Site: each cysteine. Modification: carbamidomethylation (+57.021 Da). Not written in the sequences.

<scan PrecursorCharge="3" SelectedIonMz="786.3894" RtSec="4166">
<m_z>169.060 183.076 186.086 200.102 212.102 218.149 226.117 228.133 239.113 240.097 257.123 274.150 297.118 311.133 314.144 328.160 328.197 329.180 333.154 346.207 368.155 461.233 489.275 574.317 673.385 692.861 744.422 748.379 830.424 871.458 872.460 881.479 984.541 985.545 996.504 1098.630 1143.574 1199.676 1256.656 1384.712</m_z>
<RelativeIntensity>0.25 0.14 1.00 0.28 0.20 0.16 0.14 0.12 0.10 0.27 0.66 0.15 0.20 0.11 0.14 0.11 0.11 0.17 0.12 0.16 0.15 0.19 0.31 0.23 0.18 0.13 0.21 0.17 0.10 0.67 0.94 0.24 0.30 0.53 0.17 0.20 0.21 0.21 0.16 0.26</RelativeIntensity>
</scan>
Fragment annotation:
m/z 218.149: y2 +AK
m/z 346.207: y3 +Q
m/z 461.233: y4 +D
m/z 574.317: y5 +L
m/z 673.385: y6 +V
m/z 744.422: y7 +A
m/z 881.479: y8 +H
m/z 996.504: y9 +D
m/z 1143.574: y10 +F
m/z 1256.656: y11 +L
m/z 1384.712: y13 +GA
m/z 692.861: y13++
m/z 830.424: y15++ +FQ
m/z 186.086: b2 +AN
m/z 257.123: b3 +A
m/z 328.197: y3-H2O
m/z 329.180: y3-NH3
m/z 748.379: y14-NH3++
m/z 169.060: b2-NH3
m/z 239.113: b3-H2O
m/z 240.097: b3-NH3
m/z 368.155: b4-NH3
m/z 200.102: int(AQ)
m/z 314.144: int(NAQ)
m/z 328.160: int(AQQ)
m/z 333.154: int(ANF)
Peptide: ANAQQANFQGALFDHAVLDQAK [99%]
PTMs: none; Formula: C103H157N31O33; Matched intensity: 58%; Bond coverage: 14 of 21; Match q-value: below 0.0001; Source protein: Pentapeptide repeat protein (NITMOv2_3836, A0A0K2GGY8); Taxon: Nitrospira moscoviensis; Neutral mass: 2356.146 Da; Order not fixed by the main ion series: A1-N2, Q4-N7, F8-Q9, G10-A11, A21-K22

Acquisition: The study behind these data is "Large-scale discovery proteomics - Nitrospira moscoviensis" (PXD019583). The biological source of the sample is Nitrospira moscoviensis. Recorded for this sample: run type: fraction series; strain: M-1; genome: NZ_CP011801.1; material: cells; medium: NOB mineral salts medium with nitrite; setting: membrane bioreactor, steady state; extract: soluble protein fraction, high pH reversed-phase fractionated; fraction: high pH fraction 6. Digestion enzyme: trypsin. What were the spectra measured on? Q Exactive.